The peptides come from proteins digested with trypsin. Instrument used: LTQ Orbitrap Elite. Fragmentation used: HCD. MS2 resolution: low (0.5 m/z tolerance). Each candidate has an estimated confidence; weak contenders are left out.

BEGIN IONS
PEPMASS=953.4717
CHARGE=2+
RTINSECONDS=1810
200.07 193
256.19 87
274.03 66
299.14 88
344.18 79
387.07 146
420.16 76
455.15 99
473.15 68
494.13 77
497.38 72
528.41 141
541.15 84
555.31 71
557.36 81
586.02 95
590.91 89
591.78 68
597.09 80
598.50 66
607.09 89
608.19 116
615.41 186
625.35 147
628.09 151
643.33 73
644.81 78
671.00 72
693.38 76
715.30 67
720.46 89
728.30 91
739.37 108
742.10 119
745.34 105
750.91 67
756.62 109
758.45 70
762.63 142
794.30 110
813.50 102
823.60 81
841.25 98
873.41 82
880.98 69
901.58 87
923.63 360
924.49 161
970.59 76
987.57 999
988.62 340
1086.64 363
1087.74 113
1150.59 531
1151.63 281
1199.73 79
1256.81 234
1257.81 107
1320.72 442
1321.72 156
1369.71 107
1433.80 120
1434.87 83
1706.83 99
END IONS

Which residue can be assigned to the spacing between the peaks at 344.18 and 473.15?
They sit 128.97 apart, and that matches glutamate (E) (residue mass 129.04).

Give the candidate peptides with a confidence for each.
AQGSELGIYPQM(+15.99)SPNGIK
P(correct): 99%

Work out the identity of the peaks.
200.07	b2
344.18	b4
455.15	b5-H2O
473.15	b5
528.41	y5
598.50	y6-NH3
615.41	y6
625.35	b7-H2O
643.33	b7
739.37	b8-NH3
745.34	y7-NH3
756.62	b8
762.63	y7
873.41	y8-NH3
901.58	b9-H2O
970.59	y9-NH3
987.57	y9
988.62	y9 13C
1150.59	y10
1151.63	y10 13C
1320.72	y12
1321.72	y12 13C
1433.80	y13
1434.87	y13 13C
1706.83	y16

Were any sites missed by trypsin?
None.